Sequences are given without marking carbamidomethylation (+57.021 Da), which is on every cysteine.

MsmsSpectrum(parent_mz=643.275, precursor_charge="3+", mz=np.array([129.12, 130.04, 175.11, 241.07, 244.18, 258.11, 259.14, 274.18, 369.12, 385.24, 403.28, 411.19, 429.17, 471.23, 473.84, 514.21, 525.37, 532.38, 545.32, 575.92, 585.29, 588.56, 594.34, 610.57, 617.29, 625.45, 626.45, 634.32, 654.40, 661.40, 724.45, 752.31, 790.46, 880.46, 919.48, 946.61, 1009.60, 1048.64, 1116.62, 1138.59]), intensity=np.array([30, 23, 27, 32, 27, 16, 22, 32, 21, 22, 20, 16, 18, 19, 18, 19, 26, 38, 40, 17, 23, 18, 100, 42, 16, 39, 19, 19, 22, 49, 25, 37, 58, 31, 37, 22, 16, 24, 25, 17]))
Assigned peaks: y6 (790.46); y5 (661.40); prec-H3PO4+++ (610.57); b9-H2O++ (625.45); y4 (532.38); y7 (919.48); b5 (752.31); y2 (274.18); b6 (880.46); y1 (175.11); b4-H3PO4 (525.37); y8 (1048.64); b9-H3PO4++ (585.29); y3-H2O (385.24); b5-H3PO4 (654.40); y3 (403.28); b9++ (634.32); b8 (1138.59); b7 (1009.60)
What it could be:
  LRS(+79.97)WEQEEEEEEVR [0.99]
Formula: C77H119N22O34P
Matched intensity: 52%
Backbone bonds with an ion: 9 of 13
Source protein: Apolipoprotein B receptor (APOBR, Q0VD83)
Location: 173-186
Protein's organism: Homo sapiens
Neutral mass: 1926.803 Da
Order taken from the database: L1-E5

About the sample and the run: The sample was sourced from Homo sapiens. Conditions of this sample: material: fresh frozen brain tissue; clinical group: glioblastoma multiforme. Acquired on Orbitrap Fusion Lumos. Fragment tolerance: 0.5 m/z.